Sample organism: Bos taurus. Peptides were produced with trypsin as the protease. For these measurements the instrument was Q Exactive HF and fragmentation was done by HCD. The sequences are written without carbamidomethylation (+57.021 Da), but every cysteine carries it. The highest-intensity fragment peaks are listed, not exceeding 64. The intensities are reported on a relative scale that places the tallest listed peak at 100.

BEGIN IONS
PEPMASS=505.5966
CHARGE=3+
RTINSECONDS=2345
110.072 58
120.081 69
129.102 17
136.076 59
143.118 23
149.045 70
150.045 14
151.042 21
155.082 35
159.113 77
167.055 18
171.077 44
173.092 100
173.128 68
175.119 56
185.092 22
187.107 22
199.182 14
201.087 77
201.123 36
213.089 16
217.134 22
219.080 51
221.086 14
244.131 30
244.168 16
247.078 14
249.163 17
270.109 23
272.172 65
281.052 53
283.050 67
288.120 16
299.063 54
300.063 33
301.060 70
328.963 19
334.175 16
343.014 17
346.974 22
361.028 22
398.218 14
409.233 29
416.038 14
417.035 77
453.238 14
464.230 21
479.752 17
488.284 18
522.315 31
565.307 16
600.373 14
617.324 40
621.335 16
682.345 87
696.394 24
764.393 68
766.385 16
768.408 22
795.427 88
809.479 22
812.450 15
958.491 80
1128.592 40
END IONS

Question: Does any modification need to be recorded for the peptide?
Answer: None.

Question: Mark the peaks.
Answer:
| m/z | ion |
|---|---|
| 175.119 | y1 +R |
| 272.172 | y2 +P |
| 409.233 | y3 +H |
| 522.315 | y4 +L |
| 682.345 | y5 +C |
| 795.427 | y6 +L |
| 398.218 | y6++ |
| 958.491 | y7 +Y |
| 479.752 | y7++ |
| 1128.592 | y9 +GL |
| 201.087 | b2 +AE |
| 288.120 | b3 +S |
| 270.109 | b3-H2O |
| 173.092 | a2 |
| 244.131 | int(SVG) |
| 334.175 | int(GLY) |
| 110.072 | H immonium |
| 136.076 | Y immonium |

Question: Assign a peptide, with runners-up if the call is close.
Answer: AESVGLYLCLHPR, high, 99%

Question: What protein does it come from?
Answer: Dipeptidyl peptidase 3 (DPP3, A0AAA9T7D8), residues 531 to 543.

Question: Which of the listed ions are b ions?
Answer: b2 and b3.